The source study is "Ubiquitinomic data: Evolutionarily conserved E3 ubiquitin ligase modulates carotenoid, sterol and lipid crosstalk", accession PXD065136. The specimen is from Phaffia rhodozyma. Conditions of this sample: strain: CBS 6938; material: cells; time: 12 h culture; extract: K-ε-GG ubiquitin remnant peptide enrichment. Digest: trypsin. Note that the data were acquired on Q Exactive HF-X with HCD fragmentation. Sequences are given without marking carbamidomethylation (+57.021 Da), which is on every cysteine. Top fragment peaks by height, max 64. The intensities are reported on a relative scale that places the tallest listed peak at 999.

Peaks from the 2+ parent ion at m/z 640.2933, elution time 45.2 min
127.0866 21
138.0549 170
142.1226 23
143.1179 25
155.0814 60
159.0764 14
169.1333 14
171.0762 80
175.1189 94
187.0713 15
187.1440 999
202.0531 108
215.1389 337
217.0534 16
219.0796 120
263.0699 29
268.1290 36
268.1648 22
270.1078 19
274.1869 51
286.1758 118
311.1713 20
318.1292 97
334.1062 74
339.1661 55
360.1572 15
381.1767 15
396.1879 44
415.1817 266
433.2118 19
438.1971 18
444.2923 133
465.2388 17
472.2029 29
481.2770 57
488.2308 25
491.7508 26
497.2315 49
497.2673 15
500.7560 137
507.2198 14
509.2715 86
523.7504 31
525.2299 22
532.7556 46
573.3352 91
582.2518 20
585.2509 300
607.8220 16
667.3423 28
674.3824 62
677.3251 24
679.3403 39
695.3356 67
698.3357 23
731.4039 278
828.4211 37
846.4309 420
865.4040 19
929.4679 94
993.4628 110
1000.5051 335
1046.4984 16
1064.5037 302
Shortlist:
- EGDLGMVAMNSR (fairly high)
Modified residues: none
Molecular formula: C50H86N16O19S2
Monoisotopic mass: 1278.5697 Da
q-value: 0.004
Organism: Phaffia rhodozyma
Stretches of unproven order: E1-G2, D3-L4, M6-S11
Assignments: 159.0764 is a2 | 175.1189 is y1 | 187.0713 is b2 | 415.1817 is b4 | 472.2029 is b5 | 865.4040 is y8